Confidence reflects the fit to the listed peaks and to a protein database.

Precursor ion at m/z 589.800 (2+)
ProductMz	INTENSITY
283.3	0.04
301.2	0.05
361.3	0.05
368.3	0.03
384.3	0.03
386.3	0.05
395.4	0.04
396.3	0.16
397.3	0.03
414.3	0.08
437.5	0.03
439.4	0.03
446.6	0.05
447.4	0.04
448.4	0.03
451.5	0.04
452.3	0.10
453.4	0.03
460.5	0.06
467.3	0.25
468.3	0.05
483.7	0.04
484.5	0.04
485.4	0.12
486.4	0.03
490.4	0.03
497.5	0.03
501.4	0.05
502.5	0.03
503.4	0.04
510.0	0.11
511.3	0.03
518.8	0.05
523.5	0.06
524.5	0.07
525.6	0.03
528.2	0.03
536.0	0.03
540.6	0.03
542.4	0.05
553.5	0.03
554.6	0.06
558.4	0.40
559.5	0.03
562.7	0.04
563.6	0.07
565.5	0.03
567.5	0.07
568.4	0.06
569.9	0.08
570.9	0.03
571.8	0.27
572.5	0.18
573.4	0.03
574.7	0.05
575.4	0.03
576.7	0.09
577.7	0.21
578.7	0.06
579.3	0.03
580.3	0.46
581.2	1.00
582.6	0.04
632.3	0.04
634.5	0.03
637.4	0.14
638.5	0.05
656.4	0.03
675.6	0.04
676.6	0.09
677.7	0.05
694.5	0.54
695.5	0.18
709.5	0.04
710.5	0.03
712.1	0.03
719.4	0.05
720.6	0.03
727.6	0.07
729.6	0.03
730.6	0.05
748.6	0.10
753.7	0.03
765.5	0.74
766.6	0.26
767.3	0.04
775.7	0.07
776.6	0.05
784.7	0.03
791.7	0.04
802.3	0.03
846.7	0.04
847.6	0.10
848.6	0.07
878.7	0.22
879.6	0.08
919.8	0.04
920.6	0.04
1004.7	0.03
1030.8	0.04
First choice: AAGTIAGGGAGGYR [99%]
Chemical formula: C49H79N17O17
Precursor neutral mass: 1177.585 Da
Marked peaks: b4-H2O 283.3, b4 301.2, a5 386.3, y3 395.4, b5-H2O 396.3, b5-H2O iso1 397.3, b5 414.3, y4 452.3, y4 iso1 453.4, b6-H2O 467.3, b6-H2O iso1 468.3, b6 485.4, b6 iso1 486.4, y12-H2O^2 510.0, b7-H2O 524.5, b7-H2O iso1 525.6, b7 542.4, y6 580.3, parent-H2O^2 581.2, y7 637.4, b9 656.4, y8 694.5, y8 iso1 695.5, b10-H2O 709.5, y9 765.5, y9 iso1 766.6, y10 878.7, y10 iso1 879.6

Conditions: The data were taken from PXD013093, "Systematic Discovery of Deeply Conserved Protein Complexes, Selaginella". The sample originates from Selaginella moellendorffii. The sample: run type: fraction series; material: green tissue; extract: native protein extract, size exclusion chromatography; fraction: SEC fraction 23. The enzyme used for digestion was trypsin. Mass spectrometer: Orbitrap Fusion Lumos. Low-resolution MS/MS; allow 0.5 m/z on fragment masses.